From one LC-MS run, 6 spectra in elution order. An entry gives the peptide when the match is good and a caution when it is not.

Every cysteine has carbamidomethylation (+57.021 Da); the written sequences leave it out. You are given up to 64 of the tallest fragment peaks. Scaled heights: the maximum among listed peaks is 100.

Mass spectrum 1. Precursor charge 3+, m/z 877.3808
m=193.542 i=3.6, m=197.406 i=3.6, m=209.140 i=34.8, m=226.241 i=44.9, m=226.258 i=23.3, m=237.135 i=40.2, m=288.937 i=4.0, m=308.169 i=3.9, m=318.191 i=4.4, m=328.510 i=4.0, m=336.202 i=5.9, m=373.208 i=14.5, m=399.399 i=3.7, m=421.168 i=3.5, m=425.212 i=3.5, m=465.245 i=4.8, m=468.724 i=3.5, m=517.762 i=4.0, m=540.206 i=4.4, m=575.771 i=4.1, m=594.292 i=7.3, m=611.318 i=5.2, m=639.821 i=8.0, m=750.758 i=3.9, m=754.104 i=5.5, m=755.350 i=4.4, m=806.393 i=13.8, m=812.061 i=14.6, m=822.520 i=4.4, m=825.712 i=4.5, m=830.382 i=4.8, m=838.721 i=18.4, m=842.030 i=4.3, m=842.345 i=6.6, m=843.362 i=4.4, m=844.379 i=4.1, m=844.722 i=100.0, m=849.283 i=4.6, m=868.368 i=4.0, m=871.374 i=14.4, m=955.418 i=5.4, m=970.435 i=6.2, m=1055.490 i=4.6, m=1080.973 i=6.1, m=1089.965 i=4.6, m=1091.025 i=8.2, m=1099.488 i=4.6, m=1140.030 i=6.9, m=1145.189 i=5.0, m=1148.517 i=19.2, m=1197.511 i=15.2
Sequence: HVVEEPSKDEKTS(ph)ESGSALS(ph)PEK
Assignment confidence: tentative, 55%
Next best: HVVEEPSKDEKT(ph)SESGSALS(ph)PEK (speculative, 20%); HVVEEPSKDEKTSES(ph)GSALS(ph)PEK (speculative, 10%)
Matched peaks for the leading candidate: 373.208 y3, 540.206 y4, 955.418 y9, 1197.511 y21²⁺, 237.135 b2, 336.202 b3, 465.245 b4, 594.292 b5, 575.771 b10²⁺, 639.821 b11²⁺, 1148.517 y21-H3PO4²⁺, 318.191 b3-H2O, 209.140 a2, 844.722 precursor-H3PO4³⁺, 871.374 precursor-H2O³⁺

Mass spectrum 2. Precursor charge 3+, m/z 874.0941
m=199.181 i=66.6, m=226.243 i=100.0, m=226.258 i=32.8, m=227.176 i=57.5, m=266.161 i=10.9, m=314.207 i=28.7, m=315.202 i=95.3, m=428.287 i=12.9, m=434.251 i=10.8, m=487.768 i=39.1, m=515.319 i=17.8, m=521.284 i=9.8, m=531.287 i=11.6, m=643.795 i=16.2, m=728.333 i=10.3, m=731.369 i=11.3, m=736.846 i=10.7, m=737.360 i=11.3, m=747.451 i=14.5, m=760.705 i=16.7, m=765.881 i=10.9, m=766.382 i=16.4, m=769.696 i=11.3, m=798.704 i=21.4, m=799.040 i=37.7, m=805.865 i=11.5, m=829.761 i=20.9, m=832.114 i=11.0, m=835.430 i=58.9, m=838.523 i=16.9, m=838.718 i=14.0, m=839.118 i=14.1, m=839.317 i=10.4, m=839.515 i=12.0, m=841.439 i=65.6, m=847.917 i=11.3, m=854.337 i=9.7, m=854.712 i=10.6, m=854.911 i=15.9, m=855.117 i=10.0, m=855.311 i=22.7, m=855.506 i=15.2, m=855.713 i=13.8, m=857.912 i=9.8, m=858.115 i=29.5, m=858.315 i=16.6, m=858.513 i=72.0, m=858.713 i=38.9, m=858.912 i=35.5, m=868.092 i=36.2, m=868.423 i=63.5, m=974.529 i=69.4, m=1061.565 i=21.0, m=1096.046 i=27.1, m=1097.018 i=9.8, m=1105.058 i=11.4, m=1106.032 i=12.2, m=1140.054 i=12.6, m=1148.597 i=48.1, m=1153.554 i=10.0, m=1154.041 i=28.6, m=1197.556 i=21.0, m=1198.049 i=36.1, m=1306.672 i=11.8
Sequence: ILSPAHKPES(ph)SSGTSSPSQFSLPAK
Assignment confidence: speculative, 30%
Next best: ILSPAHKPESS(ph)SGTSSPSQFSLPAK (speculative, 30%); ILSPAHKPESSS(ph)GTSSPSQFSLPAK (speculative, 25%)
Matched peaks for the leading candidate: 315.202 y3, 428.287 y4, 515.319 y5, 974.529 y9, 487.768 y9²⁺, 1061.565 y10, 531.287 y10²⁺, 1148.597 y11, 1306.672 y13, 1154.041 y22²⁺, 769.696 y22³⁺, 1197.556 y23²⁺, 798.704 y23³⁺, 227.176 b2, 314.207 b3, 747.451 b7, 736.846 b14²⁺, 1153.554 b22²⁺, 1105.058 y22-H3PO4²⁺, 728.333 b14-NH3²⁺, 731.369 b15-H3PO4²⁺, 199.181 a2, 841.439 precursor-H3PO4³⁺, 868.092 precursor-H2O³⁺, 868.423 precursor-NH3³⁺, 266.161 int HK, 434.251 int PAHK, 799.040 y23³⁺+i, 1198.049 y23²⁺+i

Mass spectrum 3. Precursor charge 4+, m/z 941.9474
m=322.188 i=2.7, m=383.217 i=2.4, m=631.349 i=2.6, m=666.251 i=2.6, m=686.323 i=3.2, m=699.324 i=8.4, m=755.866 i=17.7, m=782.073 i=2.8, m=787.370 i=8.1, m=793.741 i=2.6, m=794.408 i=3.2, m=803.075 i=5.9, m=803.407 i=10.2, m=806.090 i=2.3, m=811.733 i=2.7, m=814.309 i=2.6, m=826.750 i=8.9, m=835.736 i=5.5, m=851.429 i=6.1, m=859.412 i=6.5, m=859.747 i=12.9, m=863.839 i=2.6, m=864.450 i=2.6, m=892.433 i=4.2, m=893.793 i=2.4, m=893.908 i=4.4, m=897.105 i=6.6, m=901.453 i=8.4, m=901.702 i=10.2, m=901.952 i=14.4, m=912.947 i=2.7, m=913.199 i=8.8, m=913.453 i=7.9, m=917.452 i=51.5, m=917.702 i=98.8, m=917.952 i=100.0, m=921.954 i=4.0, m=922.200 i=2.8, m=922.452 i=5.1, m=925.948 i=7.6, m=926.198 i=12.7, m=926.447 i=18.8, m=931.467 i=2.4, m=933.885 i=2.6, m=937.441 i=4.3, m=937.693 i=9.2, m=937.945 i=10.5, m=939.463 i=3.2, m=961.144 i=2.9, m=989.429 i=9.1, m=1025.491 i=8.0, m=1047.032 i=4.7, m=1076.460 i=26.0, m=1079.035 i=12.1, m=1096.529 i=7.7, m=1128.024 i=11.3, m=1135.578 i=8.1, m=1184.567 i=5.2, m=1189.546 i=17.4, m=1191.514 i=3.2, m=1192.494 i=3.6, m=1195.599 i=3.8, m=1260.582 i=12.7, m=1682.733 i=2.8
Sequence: S(ph)IADM(ox)IQRPHSAGNRPIAQDIHAISSDTSSEHAR
Assignment confidence: tentative, 45%
Next best: SIADM(ox)IQRPHS(ph)AGNRPIAQDIHAISSDTSSEHAR (tentative, 45%)
Matched peaks for the leading candidate: 383.217 y3, 686.323 y6, 787.370 y7, 989.429 y9, 1076.460 y10, 1189.546 y11, 1260.582 y12, 699.324 y13²⁺, 755.866 y14²⁺, 811.733 y23³⁺, 1128.024 b20²⁺, 1184.567 b21²⁺, 835.736 b22³⁺, 859.412 b23³⁺, 897.105 b24³⁺, 913.453 b8-H3PO4, 1079.035 b20-H3PO4²⁺, 1135.578 b21-H3PO4²⁺, 917.452 precursor-H3PO4⁴⁺, 925.948 precursor-CH4SO⁴⁺, 937.441 precursor-H2O⁴⁺, 937.693 precursor-NH3⁴⁺, 322.188 int IHA, 859.747 b23³⁺+i, 917.702 precursor-H3PO4⁴⁺+i, 917.952 precursor-H3PO4⁴⁺+2i, 926.198 precursor-CH4SO⁴⁺+i, 926.447 precursor-CH4SO⁴⁺+2i, 937.945 precursor-NH3⁴⁺+i

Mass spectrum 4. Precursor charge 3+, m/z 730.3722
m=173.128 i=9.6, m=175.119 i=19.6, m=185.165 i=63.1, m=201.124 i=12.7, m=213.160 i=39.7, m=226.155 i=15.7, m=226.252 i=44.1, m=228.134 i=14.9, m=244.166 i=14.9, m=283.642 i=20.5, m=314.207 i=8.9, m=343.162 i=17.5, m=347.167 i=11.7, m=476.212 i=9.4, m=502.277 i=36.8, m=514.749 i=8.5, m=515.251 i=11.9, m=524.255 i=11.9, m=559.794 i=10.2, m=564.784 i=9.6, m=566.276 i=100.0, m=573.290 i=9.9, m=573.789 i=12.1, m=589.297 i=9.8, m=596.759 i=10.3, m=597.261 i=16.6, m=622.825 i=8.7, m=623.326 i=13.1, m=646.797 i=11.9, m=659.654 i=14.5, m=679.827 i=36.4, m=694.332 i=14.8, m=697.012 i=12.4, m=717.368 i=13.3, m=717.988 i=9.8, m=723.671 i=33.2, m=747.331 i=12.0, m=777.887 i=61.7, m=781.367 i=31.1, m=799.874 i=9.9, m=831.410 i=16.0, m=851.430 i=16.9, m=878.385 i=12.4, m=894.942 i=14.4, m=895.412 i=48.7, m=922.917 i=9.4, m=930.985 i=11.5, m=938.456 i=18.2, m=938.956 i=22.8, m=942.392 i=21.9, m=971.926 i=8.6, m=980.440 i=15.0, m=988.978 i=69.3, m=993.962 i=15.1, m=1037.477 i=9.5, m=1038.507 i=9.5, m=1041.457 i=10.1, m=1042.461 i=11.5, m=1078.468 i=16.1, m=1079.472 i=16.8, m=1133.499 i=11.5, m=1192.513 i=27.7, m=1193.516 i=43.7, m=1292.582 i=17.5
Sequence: LVTSSFPVPKPNHLS(ph)SSSPK
Assignment confidence: tentative, 40%
Next best: LVTSSFPVPKPNHLSSSS(ph)PK (speculative, 30%); LVTSSFPVPKPNHLSS(ph)SSPK (speculative, 15%); LVTSSFPVPKPNHLSSS(ph)SPK (speculative, 5%)
Matched peaks for the leading candidate: 244.166 y2, 1133.499 y10, 679.827 y12²⁺, 777.887 y14²⁺, 851.430 y15²⁺, 894.942 y16²⁺, 938.456 y17²⁺, 988.978 y18²⁺, 659.654 y18³⁺, 1038.507 y19²⁺, 213.160 b2, 314.207 b3, 226.155 y2-H2O, 185.165 a2, 938.956 y17²⁺+i

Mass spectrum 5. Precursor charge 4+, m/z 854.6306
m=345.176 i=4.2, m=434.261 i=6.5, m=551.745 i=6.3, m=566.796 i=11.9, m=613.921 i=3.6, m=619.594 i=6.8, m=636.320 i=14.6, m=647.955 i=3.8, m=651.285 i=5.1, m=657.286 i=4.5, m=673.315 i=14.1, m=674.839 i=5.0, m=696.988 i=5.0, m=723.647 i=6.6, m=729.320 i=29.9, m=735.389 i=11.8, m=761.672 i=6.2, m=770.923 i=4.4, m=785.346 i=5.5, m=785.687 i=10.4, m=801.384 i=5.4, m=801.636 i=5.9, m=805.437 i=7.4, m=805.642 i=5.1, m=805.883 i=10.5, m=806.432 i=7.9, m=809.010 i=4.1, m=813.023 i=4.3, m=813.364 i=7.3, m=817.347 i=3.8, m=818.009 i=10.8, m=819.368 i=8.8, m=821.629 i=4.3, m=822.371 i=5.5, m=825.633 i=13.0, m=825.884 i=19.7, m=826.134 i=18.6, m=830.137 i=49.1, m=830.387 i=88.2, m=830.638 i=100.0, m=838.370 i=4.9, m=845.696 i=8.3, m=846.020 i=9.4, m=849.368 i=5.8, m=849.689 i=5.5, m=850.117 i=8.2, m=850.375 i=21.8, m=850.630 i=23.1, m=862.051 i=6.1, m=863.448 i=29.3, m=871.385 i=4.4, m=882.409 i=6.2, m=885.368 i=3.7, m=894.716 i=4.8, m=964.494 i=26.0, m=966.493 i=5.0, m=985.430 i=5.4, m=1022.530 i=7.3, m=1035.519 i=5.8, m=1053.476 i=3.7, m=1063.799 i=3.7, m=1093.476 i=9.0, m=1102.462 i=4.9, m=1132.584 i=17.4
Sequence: KTDGSTT(ph)PAYAHGQHHSIFS(ph)PATGAVSDSSLK
Assignment confidence: tentative, 40%
Next best: KTDGS(ph)TTPAYAHGQHHSIFS(ph)PATGAVSDSSLK (speculative, 25%); KTDGST(ph)TPAYAHGQHHSIFS(ph)PATGAVSDSSLK (speculative, 15%); KTDGSTTPAY(ph)AHGQHHSIFS(ph)PATGAVSDSSLK (speculative, 5%)
Matched peaks for the leading candidate: 434.261 y4, 636.320 y6, 735.389 y7, 806.432 y8, 863.448 y9, 964.494 y10, 1132.584 y12, 566.796 y12²⁺, 1053.476 y20²⁺, 882.409 y25³⁺, 345.176 b3, 885.368 b16²⁺, 619.594 b17³⁺, 985.430 b18²⁺, 657.286 b18³⁺, 818.009 b22³⁺, 674.839 y14-H3PO4²⁺, 673.315 b7-H3PO4, 1093.476 b20-H3PO4²⁺, 830.137 precursor-H3PO4⁴⁺, 850.375 precursor-NH3⁴⁺, 830.387 precursor-H3PO4⁴⁺+i, 830.638 precursor-H3PO4⁴⁺+2i, 850.630 precursor-NH3⁴⁺+i

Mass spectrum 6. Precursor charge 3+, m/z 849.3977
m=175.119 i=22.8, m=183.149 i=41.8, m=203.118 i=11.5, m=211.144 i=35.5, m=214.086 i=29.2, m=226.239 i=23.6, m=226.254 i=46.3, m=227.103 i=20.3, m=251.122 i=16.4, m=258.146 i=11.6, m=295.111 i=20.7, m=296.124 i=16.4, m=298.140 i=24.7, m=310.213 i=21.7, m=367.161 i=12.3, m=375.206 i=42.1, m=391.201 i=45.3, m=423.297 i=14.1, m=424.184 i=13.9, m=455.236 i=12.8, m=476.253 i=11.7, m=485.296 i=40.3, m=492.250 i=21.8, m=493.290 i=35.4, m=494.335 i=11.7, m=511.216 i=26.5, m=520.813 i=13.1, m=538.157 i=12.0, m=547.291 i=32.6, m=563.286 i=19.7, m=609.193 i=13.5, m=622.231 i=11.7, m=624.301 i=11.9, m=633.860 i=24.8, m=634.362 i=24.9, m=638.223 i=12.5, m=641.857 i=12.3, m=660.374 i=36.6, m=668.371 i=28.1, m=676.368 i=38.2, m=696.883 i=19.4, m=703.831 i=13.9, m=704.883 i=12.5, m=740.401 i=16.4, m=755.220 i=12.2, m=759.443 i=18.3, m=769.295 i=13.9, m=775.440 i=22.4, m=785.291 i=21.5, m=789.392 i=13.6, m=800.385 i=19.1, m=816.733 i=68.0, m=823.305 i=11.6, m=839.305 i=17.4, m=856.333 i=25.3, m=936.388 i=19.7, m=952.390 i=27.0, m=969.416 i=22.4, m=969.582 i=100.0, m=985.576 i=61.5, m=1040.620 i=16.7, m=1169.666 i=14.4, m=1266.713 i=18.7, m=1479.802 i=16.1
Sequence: FM(ox)NDNFAISGS(ph)PEAPLVIATPMK
Assignment confidence: firm, 99%
Next best: n/a
Chemical formula: C110H173N26O37PS2; Precursor error: +3.1 ppm; Cleavages seen: 14 of 22
Matched peaks: 375.206 y3, 476.253 y4, 547.291 y5, 660.374 y6, 759.443 y7, 969.582 y9, 485.296 y9²⁺, 1040.620 y10, 520.813 y10²⁺, 1169.666 y11, 1266.713 y12, 633.860 y12²⁺, 789.392 y15²⁺, 295.111 b2, 638.223 b5, 785.291 b6, 856.333 b7, 969.416 b8, 668.371 y13-H3PO4²⁺, 696.883 y14-H3PO4²⁺, 1479.802 y15-H3PO4, 740.401 y15-H3PO4²⁺, 839.305 b7-NH3, 952.390 b8-NH3, 816.733 precursor-H3PO4³⁺, 183.149 int PL-CO, 211.144 int PL, 227.103 int PE, 258.146 int ISG, 298.140 int PEA, 310.213 int PLV, 423.297 int PLVI, 494.335 int PLVIA, 634.362 y12²⁺+i

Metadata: Material from Arabidopsis thaliana was analysed. Conditions of this sample: strain: Col-0; genotype: wild type; material: shoot; treatment: abscisic acid (ABA); dose: 50 µM; time: 90 min; extract: phosphopeptide enrichment (HAMMOC). The protein sample was treated with trypsin for digestion. Instrument: Q Exactive; fragmentation: HCD.